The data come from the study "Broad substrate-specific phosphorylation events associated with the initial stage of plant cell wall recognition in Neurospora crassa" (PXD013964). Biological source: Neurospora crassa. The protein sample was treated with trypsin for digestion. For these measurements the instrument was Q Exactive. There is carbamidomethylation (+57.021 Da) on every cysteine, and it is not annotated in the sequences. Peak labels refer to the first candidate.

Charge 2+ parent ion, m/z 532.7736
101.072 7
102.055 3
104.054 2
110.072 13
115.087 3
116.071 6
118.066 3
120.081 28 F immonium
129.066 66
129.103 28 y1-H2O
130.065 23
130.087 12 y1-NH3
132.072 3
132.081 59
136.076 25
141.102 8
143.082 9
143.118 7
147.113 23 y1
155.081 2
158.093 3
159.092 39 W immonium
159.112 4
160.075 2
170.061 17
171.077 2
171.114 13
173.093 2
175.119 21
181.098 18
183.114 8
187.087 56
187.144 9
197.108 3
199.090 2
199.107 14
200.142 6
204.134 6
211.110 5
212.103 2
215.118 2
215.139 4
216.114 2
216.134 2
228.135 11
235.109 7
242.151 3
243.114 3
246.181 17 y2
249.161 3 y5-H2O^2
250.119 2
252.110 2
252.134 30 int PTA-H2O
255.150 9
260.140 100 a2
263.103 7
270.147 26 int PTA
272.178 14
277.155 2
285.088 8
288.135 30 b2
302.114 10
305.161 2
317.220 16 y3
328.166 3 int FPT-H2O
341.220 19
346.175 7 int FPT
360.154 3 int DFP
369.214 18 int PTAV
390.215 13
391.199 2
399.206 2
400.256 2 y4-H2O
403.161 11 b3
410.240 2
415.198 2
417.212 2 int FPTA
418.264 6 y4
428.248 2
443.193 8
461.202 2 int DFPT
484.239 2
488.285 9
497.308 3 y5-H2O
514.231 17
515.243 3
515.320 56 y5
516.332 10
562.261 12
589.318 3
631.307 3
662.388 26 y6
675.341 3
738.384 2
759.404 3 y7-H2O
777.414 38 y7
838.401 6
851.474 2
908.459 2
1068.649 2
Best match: TWDFPTAVK (prob. 99%)
Modified residues: none
Molecular formula: C51H73N11O14
Precursor mass error: -1.1 ppm
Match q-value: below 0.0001
Protein's organism: Neurospora crassa
Precursor neutral mass: 1063.533 Da
Order taken from the database: T1-W2